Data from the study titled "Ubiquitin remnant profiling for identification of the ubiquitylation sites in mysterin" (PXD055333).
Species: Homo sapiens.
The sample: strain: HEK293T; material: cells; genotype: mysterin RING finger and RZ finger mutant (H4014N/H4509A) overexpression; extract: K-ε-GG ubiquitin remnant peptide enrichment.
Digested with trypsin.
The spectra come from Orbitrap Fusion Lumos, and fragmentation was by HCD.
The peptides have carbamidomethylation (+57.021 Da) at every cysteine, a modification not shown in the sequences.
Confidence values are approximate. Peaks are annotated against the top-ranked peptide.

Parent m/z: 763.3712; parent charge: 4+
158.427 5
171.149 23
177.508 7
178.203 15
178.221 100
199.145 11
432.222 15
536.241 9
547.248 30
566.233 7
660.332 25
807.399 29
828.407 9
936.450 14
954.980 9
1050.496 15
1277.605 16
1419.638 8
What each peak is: 432.222 is y4; 547.248 is y5; 660.332 is y6; 807.399 is y7; 936.450 is y8; 1050.496 is y9; 1277.605 is y11; 954.980 is y15^2; 199.145 is b2; 828.407 is b7; 536.241 is b9^2; 171.149 is a2
Call: VVCRDPTQDAEFLK(+114.04)NLNEFLDAEGR - highly likely
Chemical formula: C130H204N38O45S
Calculated monoisotopic mass: 3049.4563 Da
Matched intensity: 59%
Backbone bonds with an ion: 11 of 24
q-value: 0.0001
Protein: Paraneoplastic antigen-like protein 8A (PNMA8A, Q86V59)
Residues the ladder does not order: C3-T7, Q8-D9, E11-K14, N15-L16, A22-R25